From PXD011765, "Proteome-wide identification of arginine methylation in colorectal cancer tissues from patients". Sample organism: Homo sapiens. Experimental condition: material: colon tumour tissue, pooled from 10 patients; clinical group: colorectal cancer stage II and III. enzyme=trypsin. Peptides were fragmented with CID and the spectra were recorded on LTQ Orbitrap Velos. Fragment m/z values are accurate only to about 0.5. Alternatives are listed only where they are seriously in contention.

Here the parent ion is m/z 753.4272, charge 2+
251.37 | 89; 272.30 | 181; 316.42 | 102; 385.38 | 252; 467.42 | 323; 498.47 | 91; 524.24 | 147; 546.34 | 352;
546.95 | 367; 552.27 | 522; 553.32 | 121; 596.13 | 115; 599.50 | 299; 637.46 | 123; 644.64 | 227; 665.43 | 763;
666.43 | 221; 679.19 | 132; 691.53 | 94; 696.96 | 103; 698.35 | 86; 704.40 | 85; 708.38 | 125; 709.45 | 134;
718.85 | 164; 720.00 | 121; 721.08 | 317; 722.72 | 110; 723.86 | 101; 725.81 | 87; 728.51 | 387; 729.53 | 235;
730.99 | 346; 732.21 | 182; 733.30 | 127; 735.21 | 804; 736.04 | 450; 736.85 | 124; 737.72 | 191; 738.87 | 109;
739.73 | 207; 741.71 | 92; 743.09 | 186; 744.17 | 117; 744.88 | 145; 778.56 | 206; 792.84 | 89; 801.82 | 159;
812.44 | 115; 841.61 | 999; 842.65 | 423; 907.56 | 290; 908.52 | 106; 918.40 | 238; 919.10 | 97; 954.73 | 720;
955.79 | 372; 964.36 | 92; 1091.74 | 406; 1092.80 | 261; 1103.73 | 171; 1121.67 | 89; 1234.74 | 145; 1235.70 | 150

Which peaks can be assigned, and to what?
y2+ +PR (272.30), y3+ +L (385.38), y4+ +L (498.47), y5+ +T (599.50), y6+ +E (728.51), y7+ +L (841.61), y8+ +L (954.73), y9+ +H (1091.74), y9++ (546.34), y10++ +V (596.13), y11++ +P (644.64), b4+ (552.27), b5+ +L (665.43), b6+ +L (778.56), b7+ +E (907.56), b9+ +TL (1121.67), b10+ +L (1234.74), b9-H2O+ (1103.73), a5+ (637.46), b4+ isotope (553.32), b5+ isotope (666.43), y6+ isotope (729.53), y7+ isotope (842.65), b7+ isotope (908.52), y8+ isotope (955.79), y9+ isotope (1092.80)

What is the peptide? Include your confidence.
W[Dioxidation]PVHLLETLLPR (fairly high)

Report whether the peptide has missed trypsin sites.
It has none.

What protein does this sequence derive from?
Glycogen phosphorylase, muscle form (PYGM, P11217), residues 388 to 399 (other genes whose proteins hold it: 1).